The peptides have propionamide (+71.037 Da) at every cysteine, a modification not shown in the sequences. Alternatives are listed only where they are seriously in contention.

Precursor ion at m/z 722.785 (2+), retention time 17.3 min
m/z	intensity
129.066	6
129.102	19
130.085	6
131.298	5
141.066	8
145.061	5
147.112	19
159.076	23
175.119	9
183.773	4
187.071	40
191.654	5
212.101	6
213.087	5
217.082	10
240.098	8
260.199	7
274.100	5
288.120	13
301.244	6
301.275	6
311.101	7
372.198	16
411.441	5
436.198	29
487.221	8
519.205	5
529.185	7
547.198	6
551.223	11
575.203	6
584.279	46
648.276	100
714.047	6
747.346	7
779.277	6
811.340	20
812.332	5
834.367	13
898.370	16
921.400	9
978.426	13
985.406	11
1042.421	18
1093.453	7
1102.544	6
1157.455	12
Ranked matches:
- GETDGSSYPN[+0.9840]GGM[+15.9949]R 0.99
Modified residues: deamidation on N10 and oxidation on M13 | Molecular formula: C56H85N17O26S | Calculated monoisotopic mass: 1443.5572 Da | Bonds covered: 10 of 13 | Protein match: GS catalytic domain-containing protein (PANT1444_LOCUS1735, A0A7S0DYV9) | Residues: 137-150 | Stretches of unproven order: G1-E2, G11-M13
Peak assignments: 145.061 (internal GS) | 159.076 (a2) | 175.119 (y1) | 187.071 (b2) | 213.087 (internal PN[+0.9840]) | 217.082 (internal TD) | 288.120 (b3) | 372.198 (y4-64) | 436.198 (y4) | 519.205 (a6) | 529.185 (b6-18) | 547.198 (b6) | 551.223 (y5) | 584.279 (y6-64) | 648.276 (y6) | 747.346 (y7-64) | 779.277 (b8-18) | 811.340 (y7) | 898.370 (y8) | 921.400 (y9-64) | 978.426 (y10-64) | 985.406 (y9) | 1042.421 (y10) | 1093.453 (y11-64) | 1157.455 (y11)

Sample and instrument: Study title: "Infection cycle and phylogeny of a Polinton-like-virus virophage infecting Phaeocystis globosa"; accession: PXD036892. Conditions of this sample: method: Q Exactive HF. Peptides were generated by digestion with trypsin. Fragment ions were generated by HCD.